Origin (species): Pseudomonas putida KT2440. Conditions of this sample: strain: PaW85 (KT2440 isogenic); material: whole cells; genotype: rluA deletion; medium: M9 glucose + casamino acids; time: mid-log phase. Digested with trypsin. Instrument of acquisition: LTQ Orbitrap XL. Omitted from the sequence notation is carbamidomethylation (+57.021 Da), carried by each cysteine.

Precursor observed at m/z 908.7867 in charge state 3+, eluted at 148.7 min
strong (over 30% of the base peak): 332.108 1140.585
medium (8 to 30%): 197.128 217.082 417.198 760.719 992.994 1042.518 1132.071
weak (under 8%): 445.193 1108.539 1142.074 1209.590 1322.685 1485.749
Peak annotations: y10 at 1108.539, y11 at 1209.590, y12 at 1322.685, y13 at 1485.749, y18++ at 992.994, y19++ at 1042.518, y21++ at 1140.585, b2 at 217.082, b3 at 332.108, b4 at 445.193, y21-NH3++ at 1132.071, a4 at 417.198, int PV at 197.128
Leading candidate: TDDLPVVGSQNLYLTGHDEVHSISK (weak) / TDDLPVVGSQNLYLTGHDEVHSLSK (weak)
These differ only by I and L, which have the same mass.